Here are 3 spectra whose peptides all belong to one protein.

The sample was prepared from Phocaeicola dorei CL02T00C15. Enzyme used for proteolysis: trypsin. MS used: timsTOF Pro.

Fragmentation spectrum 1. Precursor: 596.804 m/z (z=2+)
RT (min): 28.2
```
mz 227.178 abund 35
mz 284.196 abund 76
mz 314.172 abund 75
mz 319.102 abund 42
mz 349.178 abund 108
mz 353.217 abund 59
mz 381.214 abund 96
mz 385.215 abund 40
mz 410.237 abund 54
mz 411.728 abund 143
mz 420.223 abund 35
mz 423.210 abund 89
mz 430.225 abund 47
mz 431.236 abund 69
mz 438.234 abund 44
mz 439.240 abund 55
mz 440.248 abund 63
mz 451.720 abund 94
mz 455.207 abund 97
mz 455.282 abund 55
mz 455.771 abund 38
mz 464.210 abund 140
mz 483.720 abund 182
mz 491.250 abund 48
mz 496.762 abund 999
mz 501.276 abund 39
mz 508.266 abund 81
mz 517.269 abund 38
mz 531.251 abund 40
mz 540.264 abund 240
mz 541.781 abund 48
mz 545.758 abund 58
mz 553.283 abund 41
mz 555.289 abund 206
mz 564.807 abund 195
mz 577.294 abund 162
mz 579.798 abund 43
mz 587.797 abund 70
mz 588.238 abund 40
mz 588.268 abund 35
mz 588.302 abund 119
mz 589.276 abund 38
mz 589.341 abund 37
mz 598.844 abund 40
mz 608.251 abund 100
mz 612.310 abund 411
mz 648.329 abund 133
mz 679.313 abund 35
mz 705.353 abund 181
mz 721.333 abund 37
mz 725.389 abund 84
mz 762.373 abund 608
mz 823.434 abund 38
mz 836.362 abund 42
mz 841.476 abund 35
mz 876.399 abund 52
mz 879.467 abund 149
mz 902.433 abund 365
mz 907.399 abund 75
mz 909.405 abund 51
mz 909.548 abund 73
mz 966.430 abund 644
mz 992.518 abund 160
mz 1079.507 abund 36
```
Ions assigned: 349.178 y3 +SSR, 464.210 y4 +D, 577.294 y5 +L, 648.329 y6 +A, 705.353 y7 +G, 762.373 y8 +G, 909.405 y9 +M[Oxidation], 455.207 y9^2, 966.430 y10 +G, 483.720 y10^2, 1079.507 y11 +I, 540.264 y11^2, 227.178 b2 +II, 284.196 b3 +G, 431.236 b4 +M[Oxidation], 423.210 y9-CH4SO^2, 902.433 y10-CH4SO, 451.720 y10-CH4SO^2, 531.251 y11-H2O^2, 564.807 p-CH4SO^2, 587.797 p-H2O^2
Top candidate: IIGM[Oxidation]GGALDSSR (99%)

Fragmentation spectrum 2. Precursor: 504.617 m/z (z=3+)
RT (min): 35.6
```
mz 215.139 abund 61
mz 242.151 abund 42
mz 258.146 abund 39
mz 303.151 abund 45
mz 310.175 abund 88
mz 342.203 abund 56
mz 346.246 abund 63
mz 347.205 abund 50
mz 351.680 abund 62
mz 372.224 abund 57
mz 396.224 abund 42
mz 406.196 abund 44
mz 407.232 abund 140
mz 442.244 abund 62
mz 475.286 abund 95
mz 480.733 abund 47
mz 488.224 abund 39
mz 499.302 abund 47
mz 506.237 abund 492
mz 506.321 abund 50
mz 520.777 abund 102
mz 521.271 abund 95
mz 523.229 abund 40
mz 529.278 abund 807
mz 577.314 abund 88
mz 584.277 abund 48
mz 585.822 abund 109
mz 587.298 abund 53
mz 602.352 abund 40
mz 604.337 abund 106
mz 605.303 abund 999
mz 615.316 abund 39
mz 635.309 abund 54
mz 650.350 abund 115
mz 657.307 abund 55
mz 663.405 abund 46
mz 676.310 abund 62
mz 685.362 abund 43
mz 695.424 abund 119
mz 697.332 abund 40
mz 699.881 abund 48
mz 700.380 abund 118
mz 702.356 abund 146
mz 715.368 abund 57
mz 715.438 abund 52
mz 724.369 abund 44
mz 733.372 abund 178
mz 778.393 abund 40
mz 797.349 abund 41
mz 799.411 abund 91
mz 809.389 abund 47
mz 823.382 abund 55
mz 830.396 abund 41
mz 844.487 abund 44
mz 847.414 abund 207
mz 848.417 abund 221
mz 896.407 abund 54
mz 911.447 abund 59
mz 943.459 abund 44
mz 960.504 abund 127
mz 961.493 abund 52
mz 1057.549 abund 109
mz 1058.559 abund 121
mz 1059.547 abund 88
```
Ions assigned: 346.246 y3 +KAK, 475.286 y4 +E, 604.337 y5 +E, 733.372 y6 +E, 847.414 y7 +N, 960.504 y8 +L, 1057.549 y9 +P, 529.278 y9^2, 585.822 y10^2 +L, 650.350 y11^2 +E, 699.881 y12^2 +V, 342.203 b3 +IVE, 587.298 y5-NH3, 715.368 y6-H2O, 830.396 y7-NH3, 943.459 y8-NH3, 520.777 y9-NH3^2, 577.314 y10-NH3^2, 848.417 y7+i, 1058.559 y9+i
Top candidate: IVELPLNEEEKAK (99%)

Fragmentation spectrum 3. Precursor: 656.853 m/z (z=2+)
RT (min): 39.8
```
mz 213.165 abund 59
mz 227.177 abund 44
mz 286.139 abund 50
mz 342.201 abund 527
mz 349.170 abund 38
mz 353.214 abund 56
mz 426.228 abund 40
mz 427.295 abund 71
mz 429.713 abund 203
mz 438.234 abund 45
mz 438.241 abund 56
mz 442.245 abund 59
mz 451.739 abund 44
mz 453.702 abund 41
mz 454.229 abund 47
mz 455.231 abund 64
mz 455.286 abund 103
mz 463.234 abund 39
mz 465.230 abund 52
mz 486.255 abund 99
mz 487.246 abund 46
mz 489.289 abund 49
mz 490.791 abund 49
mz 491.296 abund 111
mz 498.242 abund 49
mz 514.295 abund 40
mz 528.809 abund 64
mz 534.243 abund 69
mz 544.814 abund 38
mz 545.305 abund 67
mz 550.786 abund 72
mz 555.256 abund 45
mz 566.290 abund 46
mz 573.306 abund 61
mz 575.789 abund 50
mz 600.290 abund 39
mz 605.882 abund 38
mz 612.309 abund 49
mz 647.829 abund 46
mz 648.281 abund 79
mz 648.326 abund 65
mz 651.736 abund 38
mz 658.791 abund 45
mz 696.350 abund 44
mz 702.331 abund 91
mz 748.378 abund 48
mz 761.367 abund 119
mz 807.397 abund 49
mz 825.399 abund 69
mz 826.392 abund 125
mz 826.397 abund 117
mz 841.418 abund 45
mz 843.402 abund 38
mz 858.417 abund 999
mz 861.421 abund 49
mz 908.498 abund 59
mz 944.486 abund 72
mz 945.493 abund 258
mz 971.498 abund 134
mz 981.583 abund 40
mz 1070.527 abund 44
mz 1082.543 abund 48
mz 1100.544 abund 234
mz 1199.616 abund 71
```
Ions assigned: 534.243 y4, 648.281 y5 +N, 761.367 y6 +L, 858.417 y7 +P, 429.713 y7^2, 971.498 y8 +L, 486.255 y8^2, 1100.544 y9 +E, 1199.616 y10 +V, 342.201 b3 +IVE, 455.286 b4 +L, 908.498 b8, 1082.543 y9-H2O, 454.229 int PLNE
Top candidate: IVELPLNEEEK (99%)

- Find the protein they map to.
  Malate dehydrogenase (mdh, A0A412Z0P5).

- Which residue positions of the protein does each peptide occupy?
  IIGMGGALDSSR (141-152), IVELPLNEEEK (280-290), IVELPLNEEEKAK (280-292).

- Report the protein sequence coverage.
  Covered residues: 25/313 (8%).